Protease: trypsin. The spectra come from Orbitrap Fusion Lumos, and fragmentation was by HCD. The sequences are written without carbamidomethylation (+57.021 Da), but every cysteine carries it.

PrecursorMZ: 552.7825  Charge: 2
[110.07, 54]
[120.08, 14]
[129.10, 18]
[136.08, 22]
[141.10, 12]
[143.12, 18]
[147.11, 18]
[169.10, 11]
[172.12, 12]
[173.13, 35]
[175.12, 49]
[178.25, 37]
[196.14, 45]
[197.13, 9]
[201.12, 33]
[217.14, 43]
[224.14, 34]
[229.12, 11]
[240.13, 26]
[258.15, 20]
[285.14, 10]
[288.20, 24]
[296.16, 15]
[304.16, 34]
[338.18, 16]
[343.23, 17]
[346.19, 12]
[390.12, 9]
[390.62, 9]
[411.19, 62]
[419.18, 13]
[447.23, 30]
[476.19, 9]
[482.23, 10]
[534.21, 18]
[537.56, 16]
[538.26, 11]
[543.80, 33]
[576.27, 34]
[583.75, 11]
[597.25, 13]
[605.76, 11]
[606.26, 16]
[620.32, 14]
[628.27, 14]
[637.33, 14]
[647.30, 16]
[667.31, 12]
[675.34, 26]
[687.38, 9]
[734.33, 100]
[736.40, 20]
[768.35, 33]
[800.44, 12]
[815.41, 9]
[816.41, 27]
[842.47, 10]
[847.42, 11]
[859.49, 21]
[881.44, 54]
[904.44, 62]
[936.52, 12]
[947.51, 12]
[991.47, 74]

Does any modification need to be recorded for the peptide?
Nope.

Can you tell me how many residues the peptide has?
Residue count: 10.

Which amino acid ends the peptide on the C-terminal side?
Arginine, written R.

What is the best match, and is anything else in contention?
ISGISIDDER, 0.99

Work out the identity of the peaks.
175.12  y(1) +R
304.16  y(2) +E
534.21  y(4) +DD
647.30  y(5) +I
734.33  y(6) +S
847.42  y(7) +I
904.44  y(8) +G
991.47  y(9) +S
201.12  b(2) +IS
258.15  b(3) +G
240.13  b(3)-H2O
173.13  a(2)